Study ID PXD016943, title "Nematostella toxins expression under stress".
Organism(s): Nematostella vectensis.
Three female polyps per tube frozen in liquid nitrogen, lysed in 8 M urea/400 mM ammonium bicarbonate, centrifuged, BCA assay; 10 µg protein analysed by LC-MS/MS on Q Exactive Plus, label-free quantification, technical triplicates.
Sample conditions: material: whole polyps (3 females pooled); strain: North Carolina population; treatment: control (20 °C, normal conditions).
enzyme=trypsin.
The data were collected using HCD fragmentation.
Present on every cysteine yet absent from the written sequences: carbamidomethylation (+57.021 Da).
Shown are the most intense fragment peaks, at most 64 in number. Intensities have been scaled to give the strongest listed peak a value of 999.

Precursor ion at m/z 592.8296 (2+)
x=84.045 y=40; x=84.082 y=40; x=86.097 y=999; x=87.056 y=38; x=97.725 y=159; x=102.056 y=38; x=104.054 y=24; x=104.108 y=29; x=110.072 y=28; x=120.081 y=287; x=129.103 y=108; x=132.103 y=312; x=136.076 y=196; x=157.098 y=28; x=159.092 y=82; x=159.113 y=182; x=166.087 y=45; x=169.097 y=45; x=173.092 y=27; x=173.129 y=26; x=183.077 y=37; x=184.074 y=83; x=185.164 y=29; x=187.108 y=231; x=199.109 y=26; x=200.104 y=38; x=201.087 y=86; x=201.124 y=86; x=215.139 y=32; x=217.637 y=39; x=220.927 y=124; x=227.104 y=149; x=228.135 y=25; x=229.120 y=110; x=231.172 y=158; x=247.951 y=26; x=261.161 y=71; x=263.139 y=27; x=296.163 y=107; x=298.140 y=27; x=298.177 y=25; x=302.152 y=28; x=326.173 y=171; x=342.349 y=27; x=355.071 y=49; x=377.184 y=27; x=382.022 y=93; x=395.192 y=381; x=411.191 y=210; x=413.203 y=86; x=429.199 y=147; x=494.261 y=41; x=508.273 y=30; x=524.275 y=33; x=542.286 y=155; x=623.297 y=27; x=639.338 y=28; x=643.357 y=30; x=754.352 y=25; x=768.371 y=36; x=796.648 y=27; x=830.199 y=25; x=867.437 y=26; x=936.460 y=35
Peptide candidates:
1) EALDLPEVSVL | secure
Modified residues: none; Monoisotopic mass: 1183.6336 Da; Precursor error: +9.3 ppm; Matched intensity: 60%; Backbone bonds with an ion: 8 of 10; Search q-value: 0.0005; Source protein: Glycerol-3-phosphate dehydrogenase [NAD(+)] (NEMVEDRAFT_v1g211642, A7SFV6); Location: 142-152; Protein's organism: Nematostella vectensis; Observed mass: 1183.645 Da; Peptide ends: one end was not made by the enzyme; Order not shown by the fragments: E1-A2, L3-D4
Annotation: 132.10 y1+ | 231.17 y2+ | 643.36 y6+ | 201.09 b2+ | 429.20 b4+ | 542.29 b5+ | 639.34 b6+ | 768.37 b7+ | 867.44 b8+ | 183.08 b2-H2O+ | 296.16 b3-H2O+ | 411.19 b4-H2O+ | 524.28 b5-H2O+ | 936.46 b9-H2O+ | 102.06 a1+ | 173.09 a2+ | 159.11 internal VS-CO | 169.10 internal VS-H2O | 187.11 internal VS | 199.11 internal PE-CO | 201.12 internal LD-CO | 227.10 internal PE | 229.12 internal LD | 326.17 internal DLP | 413.20 internal PEVS | 84.05 Imm-E-H2O | 86.10 Imm-L/I